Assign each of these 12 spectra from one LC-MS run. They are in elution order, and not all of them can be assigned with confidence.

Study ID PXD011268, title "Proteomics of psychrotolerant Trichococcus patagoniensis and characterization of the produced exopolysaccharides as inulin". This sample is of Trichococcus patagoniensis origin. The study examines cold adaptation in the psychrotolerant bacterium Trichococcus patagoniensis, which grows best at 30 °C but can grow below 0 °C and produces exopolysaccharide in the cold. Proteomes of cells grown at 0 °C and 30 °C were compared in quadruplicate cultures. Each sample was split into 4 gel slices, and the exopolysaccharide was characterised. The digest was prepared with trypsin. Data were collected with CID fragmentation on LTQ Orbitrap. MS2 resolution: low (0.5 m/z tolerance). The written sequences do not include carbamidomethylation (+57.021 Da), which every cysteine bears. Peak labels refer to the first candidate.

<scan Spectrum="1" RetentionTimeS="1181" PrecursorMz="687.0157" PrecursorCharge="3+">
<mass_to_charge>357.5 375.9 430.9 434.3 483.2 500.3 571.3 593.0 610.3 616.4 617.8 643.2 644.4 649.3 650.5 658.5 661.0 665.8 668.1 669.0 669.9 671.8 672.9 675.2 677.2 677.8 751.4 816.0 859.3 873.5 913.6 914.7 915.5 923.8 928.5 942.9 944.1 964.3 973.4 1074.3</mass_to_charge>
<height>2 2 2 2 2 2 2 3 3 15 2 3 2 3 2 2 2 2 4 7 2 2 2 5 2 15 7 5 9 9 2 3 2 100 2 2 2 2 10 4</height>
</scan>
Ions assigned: y13++ (616.4), y19++ (923.8), y20++ (973.4)
Call: IVTLEGDVIHAGGSM[Oxidation]TGGATR picked at isotope +1 (moderate, 75%); or other (very low, 25%)
Observed mass: 2058.025 Da (M+1 peak)

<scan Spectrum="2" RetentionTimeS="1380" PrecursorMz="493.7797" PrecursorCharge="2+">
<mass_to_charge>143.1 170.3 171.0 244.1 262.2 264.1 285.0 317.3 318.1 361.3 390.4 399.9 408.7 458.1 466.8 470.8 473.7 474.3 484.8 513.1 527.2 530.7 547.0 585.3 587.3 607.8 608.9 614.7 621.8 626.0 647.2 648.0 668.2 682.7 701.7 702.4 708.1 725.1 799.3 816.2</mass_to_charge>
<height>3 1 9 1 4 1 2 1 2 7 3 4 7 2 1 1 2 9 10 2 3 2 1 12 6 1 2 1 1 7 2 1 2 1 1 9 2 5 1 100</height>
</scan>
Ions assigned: y2+ (262.2), y3+ (361.3), y4+ (474.3), y5+ (587.3), y6+ (702.4), y7+ (816.2), y7++ (408.7), y8++ (458.1), b2+ (171.0), b3+ (285.0), b4+ (399.9), b5+ (513.1), a2+ (143.1), prec-H2O++ (484.8)
Call: AVNDIIVS[Formyl]K (high, 90%)
Modifications: formylation on S8; Precursor mass error: +0.4 ppm; Bonds covered: 7 of 8; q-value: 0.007; Observed mass: 985.545 Da; Order taken from the database: S8-K9

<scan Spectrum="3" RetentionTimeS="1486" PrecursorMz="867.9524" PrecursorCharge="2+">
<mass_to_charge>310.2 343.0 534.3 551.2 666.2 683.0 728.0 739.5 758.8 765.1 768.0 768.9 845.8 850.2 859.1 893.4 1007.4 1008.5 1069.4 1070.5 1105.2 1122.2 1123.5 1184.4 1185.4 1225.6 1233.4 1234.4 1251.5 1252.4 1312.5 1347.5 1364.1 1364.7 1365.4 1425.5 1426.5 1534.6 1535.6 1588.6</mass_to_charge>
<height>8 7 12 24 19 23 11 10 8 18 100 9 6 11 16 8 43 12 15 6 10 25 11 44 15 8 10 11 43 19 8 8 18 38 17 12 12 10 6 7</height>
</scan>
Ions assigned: y2+ (310.2), y4+ (551.2), y5+ (666.2), y6+ (765.1), y7+ (893.4), y8+ (1007.4), y9+ (1122.2), y10+ (1251.5), y11+ (1364.7), y11++ (683.0), y12++ (739.5), y13+ (1534.6), y13++ (768.0), b7+ (728.0), b10+ (1069.4), b11+ (1184.4), b12+ (1312.5), b13+ (1425.5), b14+ (1588.6), y10-H2O+ (1233.4), y10-NH3+ (1234.4), y11-NH3+ (1347.5), y13-H2O++ (758.8), a4+ (343.0), prec-H2O++ (859.1), y8+ iso1 (1008.5), b10+ iso1 (1070.5), b11+ iso1 (1185.4), y10+ iso1 (1252.4), b13+ iso1 (1426.5), y13+ iso1 (1535.6)
Call: TVGIIEDNKVDQIM[Dioxidation]K (high, 90%)
Modifications: dioxidation on M14; Precursor mass error: +1.9 ppm; Bonds covered: 13 of 14; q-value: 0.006; Observed mass: 1733.890 Da; Order taken from the database: T1-V2

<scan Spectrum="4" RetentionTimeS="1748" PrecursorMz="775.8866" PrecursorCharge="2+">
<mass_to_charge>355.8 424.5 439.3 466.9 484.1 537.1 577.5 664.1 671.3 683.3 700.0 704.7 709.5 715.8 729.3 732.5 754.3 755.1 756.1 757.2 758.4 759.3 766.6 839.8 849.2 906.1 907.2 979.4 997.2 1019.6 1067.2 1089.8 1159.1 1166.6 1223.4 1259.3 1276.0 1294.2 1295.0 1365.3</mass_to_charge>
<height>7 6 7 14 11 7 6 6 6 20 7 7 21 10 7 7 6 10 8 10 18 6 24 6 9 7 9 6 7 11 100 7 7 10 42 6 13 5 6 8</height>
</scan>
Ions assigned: y5+ (537.1), y10+ (1067.2), y11+ (1166.6), y12+ (1223.4), y14+ (1365.3), y14++ (683.3), b6+ (484.1), b6-NH3+ (466.9), b11-NH3+ (997.2), b13-NH3+ (1259.3), prec-H2O++ (766.6)
Call: GQAAGVGNS[Formyl]IMYVGAK (very low, 35%); or other (moderate, 65%)
Observed mass: 1549.759 Da

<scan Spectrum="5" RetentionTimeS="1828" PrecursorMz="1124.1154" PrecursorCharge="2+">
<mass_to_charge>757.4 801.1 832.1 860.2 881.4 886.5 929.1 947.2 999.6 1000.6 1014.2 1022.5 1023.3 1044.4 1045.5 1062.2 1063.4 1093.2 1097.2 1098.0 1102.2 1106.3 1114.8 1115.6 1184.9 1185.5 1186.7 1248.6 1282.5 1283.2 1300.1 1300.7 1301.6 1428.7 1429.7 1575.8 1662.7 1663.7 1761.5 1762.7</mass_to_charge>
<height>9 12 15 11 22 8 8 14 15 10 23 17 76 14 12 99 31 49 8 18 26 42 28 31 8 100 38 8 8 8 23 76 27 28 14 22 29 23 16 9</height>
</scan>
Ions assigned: y8+ (886.5), y9+ (999.6), y11+ (1185.5), y12+ (1300.7), y13+ (1428.7), y14+ (1575.8), y15+ (1662.7), y15++ (832.1), y16++ (881.4), y19++ (1023.3), b9+ (947.2), b10+ (1062.2), b12+ (1248.6), y12-H2O+ (1282.5), b10-H2O+ (1044.4), prec-H2O++ (1114.8), y9+ iso1 (1000.6), b10+ iso1 (1063.4), y12+ iso1 (1301.6), y13+ iso1 (1429.7), y15+ iso1 (1663.7)
Call: TTPSVVSFKN[Deamidated]GEIQVGEVAKR (high, 90%)
Modifications: deamidation on N10; Precursor mass error: +11.4 ppm; Bonds covered: 9 of 20; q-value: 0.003; Observed mass: 2246.216 Da; Order taken from the database: P3-V5, G11-E12, Q14-R21

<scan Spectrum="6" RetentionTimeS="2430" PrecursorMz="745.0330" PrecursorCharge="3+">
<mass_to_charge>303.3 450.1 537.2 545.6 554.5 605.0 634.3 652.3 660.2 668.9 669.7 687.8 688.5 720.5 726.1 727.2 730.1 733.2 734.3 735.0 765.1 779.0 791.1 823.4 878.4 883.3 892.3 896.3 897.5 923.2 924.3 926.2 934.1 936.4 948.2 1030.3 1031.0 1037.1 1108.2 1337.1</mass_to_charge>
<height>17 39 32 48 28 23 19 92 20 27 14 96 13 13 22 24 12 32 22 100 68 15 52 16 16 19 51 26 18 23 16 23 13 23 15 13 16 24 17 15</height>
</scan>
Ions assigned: y2+ (303.3), y3+ (450.1), y4+ (537.2), y5+ (652.3), y6+ (765.1), y7+ (896.3), y19++ (1037.1), b8+ (823.4), b9+ (936.4), b12++ (605.0), b14++ (735.0), b15++ (791.1), b17++ (892.3), b19++ (1030.3), y5-H2O+ (634.3), y7-H2O+ (878.4), b13-H2O++ (660.2), b17-H2O++ (883.3), y7+ iso1 (897.5)
Call: CN[Ammonia-loss]ALGKPVITATQMLDSM[Oxidation]QR (moderate, 65%); or other (very low, 35%)
Observed mass: 2232.077 Da

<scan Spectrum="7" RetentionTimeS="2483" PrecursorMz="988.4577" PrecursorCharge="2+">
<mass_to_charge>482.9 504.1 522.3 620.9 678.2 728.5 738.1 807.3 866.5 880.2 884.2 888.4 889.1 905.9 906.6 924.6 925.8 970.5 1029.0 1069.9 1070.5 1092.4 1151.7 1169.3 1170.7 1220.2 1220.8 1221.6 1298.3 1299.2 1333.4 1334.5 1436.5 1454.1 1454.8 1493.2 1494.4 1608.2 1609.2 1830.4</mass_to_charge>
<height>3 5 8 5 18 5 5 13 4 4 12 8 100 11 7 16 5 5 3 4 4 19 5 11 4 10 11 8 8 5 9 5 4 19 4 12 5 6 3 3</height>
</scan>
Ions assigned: y4+ (522.3), y5+ (620.9), y6+ (678.2), y7+ (807.3), y8+ (905.9), y9+ (1092.4), y10+ (1220.2), y11+ (1333.4), y12+ (1493.2), y15++ (889.1), y16++ (924.6), b6+ (482.9), b9+ (884.2), b11+ (1169.3), b12+ (1298.3), y4-H2O+ (504.1), b8-H2O+ (738.1), b14-H2O+ (1436.5), b12+ iso1 (1299.2), y11+ iso1 (1334.5), y12+ iso1 (1494.4)
Call: AGAPADCIQWVEGVS[Formyl]MEK (high, 85%); or other (very low, 15%)
Modifications: formylation on S15; Precursor mass error: +9.8 ppm; Bonds covered: 11 of 17; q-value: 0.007; Observed mass: 1974.901 Da; Order taken from the database: A1-G2, P4-D6, S15-K18

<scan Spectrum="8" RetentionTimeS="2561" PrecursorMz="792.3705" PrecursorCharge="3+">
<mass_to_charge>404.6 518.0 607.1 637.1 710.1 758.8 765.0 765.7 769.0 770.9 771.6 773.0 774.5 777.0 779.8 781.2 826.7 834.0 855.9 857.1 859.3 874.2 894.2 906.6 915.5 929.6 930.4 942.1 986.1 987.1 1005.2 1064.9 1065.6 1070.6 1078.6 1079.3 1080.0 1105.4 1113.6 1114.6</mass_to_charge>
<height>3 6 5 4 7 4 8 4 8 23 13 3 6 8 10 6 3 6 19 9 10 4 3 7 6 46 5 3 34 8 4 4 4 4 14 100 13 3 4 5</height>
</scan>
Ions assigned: y13++ (774.5), y14++ (855.9), y15++ (929.6), y16++ (986.1), y17++ (1079.3)
Call: AM[Oxidation]WLFYEHPES[Formyl]DFFGAKQK (very low, 30%); or other (moderate, 70%)
Observed mass: 2374.090 Da

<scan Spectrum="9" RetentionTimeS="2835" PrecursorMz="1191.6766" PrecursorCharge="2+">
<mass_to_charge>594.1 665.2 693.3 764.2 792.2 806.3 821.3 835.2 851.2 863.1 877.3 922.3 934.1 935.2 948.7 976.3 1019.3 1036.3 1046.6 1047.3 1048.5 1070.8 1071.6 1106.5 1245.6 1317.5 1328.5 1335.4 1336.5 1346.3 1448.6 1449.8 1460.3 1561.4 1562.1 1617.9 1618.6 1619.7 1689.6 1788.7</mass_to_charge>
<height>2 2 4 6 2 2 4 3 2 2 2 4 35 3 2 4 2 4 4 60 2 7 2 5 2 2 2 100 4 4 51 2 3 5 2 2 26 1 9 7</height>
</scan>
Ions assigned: y8+ (922.3), y9+ (1036.3), y12+ (1335.4), y13+ (1448.6), y14+ (1561.4), y15+ (1618.6), y16+ (1689.6), y17+ (1788.7), y21++ (1070.8), y22++ (1106.5), b7+ (594.1), b8+ (693.3), b9+ (764.2), b10+ (821.3), b11+ (934.1), b12+ (1047.3), b14+ (1245.6), b15+ (1346.3), y12-H2O+ (1317.5), b15-H2O+ (1328.5), a8+ (665.2), b11+ iso1 (935.2), b12+ iso1 (1048.5), y12+ iso1 (1336.5), y15+ iso1 (1619.7)
Call: VAAPVGVVAGIIPTTNPTS[Formyl]TTIFK (very low, 15%); or VAAPVGVVAGIIPTTNPT[Formyl]STTIFK (very low, 5%); or VAAPVGVVAGIIPTTNPTST[Formyl]TIFK (very low, 5%); or VAAPVGVVAGIIPTTNPTSTT[Formyl]IFK (very low, 5%); or other (moderate, 70%)
Localization is not certain.
Observed mass: 2381.339 Da

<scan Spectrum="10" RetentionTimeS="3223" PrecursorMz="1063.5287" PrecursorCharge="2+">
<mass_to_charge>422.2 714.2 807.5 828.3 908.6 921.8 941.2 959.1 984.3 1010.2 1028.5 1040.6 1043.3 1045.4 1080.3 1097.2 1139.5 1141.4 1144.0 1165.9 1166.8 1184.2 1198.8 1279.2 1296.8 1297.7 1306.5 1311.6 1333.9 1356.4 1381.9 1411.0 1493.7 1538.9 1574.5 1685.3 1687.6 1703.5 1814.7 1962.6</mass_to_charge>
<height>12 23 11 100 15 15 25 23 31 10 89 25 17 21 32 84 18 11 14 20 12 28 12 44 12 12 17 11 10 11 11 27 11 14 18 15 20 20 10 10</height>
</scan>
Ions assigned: y3+ (422.2), y5+ (714.2), y6+ (828.3), y7+ (941.2), y8+ (1028.5), y9+ (1141.4), b9+ (984.3), b10+ (1097.2), b11+ (1184.2), b14+ (1574.5), b15+ (1703.5), y8-H2O+ (1010.2), y12-H2O+ (1493.7), b10-NH3+ (1080.3), b12-H2O+ (1279.2), b16-NH3+ (1814.7)
Call: DANAEIEQLLSLNYEQFK picked at isotope +1 (high, 90%)
Modifications: none; Bonds covered: 7 of 17; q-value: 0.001; Observed mass: 2125.043 Da (M+1 peak); Order taken from the database: D1-L9, Q16-K18

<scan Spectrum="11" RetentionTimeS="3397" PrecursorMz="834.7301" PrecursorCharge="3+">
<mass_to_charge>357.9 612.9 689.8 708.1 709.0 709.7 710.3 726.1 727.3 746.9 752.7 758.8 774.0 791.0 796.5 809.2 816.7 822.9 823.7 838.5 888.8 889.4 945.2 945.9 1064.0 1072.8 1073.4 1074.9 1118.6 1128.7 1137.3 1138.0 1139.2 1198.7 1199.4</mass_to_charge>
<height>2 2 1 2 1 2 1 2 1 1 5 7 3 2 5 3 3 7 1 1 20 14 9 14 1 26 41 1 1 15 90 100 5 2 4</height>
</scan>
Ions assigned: y13++ (774.0), y15++ (888.8), y16++ (945.9), y19++ (1073.4), y20++ (1138.0), y20+++ (758.8), y21+++ (796.5), b7+ (726.1), b7-H2O+ (708.1), b8-H2O+ (809.2), y20-H2O++ or y20-NH3++ (1128.7), b7-H2O+ iso1 (709.0), b7+ iso1 (727.3)
Call: DLEN[Ammonia-loss]GTLTEETAQEIVDHFVMK (low, 40%); or other (low, 60%)
Observed mass: 2501.168 Da

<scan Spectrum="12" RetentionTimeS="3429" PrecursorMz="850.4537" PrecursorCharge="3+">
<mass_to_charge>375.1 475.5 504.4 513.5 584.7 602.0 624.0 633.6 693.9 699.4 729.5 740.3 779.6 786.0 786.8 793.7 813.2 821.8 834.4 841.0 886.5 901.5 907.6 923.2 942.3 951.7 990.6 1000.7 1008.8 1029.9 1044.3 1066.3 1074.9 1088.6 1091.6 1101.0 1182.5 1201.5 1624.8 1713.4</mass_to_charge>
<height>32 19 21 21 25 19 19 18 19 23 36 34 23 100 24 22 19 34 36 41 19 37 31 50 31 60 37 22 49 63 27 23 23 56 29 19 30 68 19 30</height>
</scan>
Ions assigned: y3+ (375.1), y8+ (907.6), y10+ (1091.6), y18++ (951.7), y19++ (1008.8), y21++ (1101.0), y22++ (1182.5), b15++ (786.8), b16++ (821.8), b16-H2O+ (1624.8), b16-H2O++ (813.2)
Call: ANYLAS[Formyl]PPLVVAYALAGTM[Oxidation]NIDLK (very low, 35%); or other (moderate, 65%)
Observed mass: 2548.339 Da